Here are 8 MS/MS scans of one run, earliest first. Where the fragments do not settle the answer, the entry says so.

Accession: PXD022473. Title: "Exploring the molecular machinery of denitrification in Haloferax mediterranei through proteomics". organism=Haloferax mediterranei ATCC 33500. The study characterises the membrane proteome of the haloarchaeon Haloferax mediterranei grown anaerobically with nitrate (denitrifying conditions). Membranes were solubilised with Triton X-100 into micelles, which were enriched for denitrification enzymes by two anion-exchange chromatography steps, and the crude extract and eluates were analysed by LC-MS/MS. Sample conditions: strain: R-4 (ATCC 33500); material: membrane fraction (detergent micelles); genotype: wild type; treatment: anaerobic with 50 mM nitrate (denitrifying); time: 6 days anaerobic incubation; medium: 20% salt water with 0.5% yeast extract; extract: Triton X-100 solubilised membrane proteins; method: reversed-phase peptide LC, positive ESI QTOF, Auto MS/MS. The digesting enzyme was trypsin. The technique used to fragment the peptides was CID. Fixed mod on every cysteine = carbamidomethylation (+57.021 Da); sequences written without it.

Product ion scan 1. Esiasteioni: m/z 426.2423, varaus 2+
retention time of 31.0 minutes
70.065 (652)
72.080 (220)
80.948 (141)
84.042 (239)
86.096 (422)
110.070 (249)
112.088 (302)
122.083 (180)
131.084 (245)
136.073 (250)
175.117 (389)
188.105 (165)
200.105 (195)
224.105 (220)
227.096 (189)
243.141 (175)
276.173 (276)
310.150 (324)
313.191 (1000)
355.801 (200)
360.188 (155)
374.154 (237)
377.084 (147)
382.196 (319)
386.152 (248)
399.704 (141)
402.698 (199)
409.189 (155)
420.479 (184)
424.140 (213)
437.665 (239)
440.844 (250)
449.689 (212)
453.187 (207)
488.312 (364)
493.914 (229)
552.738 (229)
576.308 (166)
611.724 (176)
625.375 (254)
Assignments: nothing assigned
ID: no confident match

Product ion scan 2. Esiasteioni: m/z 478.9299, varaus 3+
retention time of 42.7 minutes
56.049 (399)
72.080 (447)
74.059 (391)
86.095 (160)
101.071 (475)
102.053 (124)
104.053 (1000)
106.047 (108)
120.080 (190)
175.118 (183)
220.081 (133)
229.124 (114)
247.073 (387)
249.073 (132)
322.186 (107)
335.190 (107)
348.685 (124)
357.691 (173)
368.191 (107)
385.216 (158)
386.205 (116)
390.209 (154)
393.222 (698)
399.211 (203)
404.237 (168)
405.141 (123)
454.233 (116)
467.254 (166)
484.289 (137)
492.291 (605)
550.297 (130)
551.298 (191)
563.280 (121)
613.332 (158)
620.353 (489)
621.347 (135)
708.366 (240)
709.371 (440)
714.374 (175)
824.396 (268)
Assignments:
ion	m/z
imm(V)	72.08
imm(T)	74.06
imm(L/I)	86.10
imm(Q)	101.07
imm(E)	102.05
imm(F)	120.08
y1+	175.12
y2+	322.19
b6-H2O++	348.69
b6++	357.69
b3-NH3+	368.19
b3+	385.22
y3+	393.22
b7-H2O++	399.21
b4-NH3+	467.25
b4+	484.29
y4+	492.29
b5+	613.33
y5+	620.35
b6+	714.37
ID: LRDVETTQVAFR [0.99]

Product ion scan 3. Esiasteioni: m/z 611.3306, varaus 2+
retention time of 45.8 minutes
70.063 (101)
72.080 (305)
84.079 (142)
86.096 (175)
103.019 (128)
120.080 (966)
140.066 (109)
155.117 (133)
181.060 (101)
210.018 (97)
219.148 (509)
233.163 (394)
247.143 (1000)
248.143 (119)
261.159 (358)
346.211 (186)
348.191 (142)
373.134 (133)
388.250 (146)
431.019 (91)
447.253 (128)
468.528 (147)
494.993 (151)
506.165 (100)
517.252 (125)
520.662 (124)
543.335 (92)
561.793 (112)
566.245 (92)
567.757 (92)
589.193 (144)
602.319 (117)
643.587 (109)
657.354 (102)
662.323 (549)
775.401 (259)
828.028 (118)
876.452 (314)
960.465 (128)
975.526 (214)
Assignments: nothing assigned
ID: unidentified

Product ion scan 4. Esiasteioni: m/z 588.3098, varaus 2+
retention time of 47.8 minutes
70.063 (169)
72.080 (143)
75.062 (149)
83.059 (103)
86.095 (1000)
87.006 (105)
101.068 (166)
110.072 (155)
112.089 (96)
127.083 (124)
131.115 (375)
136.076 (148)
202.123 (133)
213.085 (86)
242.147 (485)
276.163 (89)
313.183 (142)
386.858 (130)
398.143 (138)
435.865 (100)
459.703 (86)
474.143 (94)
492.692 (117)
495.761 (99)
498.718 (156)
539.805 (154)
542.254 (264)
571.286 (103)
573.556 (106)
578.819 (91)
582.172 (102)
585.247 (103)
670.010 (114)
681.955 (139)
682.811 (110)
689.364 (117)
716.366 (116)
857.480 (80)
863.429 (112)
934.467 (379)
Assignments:
ion	m/z
imm(L/I)	86.10
b2+	242.15
b3+	313.18
b5-NH3+	571.29
y6+	716.37
y7+	863.43
y8+	934.47
ID: LQAFQNLGER [0.40]

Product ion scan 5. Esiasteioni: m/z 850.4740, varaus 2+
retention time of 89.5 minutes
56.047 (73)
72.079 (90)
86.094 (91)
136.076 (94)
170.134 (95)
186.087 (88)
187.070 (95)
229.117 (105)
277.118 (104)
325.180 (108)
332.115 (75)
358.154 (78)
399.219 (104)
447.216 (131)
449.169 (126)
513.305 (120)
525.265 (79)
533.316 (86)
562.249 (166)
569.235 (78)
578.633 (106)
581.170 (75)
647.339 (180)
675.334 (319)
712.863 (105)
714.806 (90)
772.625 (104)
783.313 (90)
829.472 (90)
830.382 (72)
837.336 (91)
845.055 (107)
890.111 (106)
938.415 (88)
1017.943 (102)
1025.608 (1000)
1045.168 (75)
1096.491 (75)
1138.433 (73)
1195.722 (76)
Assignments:
ion	m/z
imm(V)	72.08
imm(L/I)	86.09
b2+	229.12
int(EF)	277.12
b3+	358.15
y9++	513.31
b5+	562.25
a6+	647.34
b6+	675.33
y9+	1025.61
y11+	1195.72
ID: LDEFGIPVQTLVVNR [0.90]

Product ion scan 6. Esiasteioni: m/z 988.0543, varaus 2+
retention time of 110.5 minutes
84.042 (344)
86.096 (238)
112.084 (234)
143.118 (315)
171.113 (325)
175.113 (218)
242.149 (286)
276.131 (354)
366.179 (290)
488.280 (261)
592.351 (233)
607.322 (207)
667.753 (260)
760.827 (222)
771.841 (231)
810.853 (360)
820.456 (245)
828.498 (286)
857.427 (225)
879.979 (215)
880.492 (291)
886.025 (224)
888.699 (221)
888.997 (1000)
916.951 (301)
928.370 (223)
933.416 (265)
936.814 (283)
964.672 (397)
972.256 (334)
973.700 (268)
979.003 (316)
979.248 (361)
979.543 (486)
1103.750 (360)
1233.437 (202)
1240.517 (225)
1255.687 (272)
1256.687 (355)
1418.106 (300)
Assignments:
ion	m/z
imm(L/I)	86.10
a2+	171.11
int(LGA)	242.15
y4+	488.28
b6+	607.32
y17++	820.46
y8+	828.50
y18-H2O++	879.98
y18-NH3++	880.49
y18++	889.00
prec-NH3++	979.54
y13+	1255.69
y13+ 13C	1256.69
ID: TPHGTLLGALADVAAVELAR [0.90]

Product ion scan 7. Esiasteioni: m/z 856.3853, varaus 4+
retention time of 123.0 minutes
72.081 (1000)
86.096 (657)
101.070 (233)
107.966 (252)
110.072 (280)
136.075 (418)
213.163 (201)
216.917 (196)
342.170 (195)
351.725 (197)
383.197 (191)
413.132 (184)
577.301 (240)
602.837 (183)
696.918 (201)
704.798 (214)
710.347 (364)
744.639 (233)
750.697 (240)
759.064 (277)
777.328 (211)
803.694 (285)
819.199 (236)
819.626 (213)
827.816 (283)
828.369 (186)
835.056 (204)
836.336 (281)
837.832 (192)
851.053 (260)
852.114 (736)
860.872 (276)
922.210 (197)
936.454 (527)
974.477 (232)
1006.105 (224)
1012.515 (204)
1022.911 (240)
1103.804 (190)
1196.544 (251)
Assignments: nothing assigned
ID: none found

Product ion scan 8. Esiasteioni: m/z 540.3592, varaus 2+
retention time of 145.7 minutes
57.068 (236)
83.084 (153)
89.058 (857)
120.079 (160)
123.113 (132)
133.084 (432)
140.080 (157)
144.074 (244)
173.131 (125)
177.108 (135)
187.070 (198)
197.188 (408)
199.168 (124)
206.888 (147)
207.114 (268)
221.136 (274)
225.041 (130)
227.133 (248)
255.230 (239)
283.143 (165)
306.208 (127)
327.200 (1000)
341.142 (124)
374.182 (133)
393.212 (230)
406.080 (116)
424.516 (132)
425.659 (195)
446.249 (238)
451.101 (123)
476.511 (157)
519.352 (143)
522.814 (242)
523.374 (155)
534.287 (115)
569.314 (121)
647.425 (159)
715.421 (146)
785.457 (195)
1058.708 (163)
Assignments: nothing assigned
ID: unknown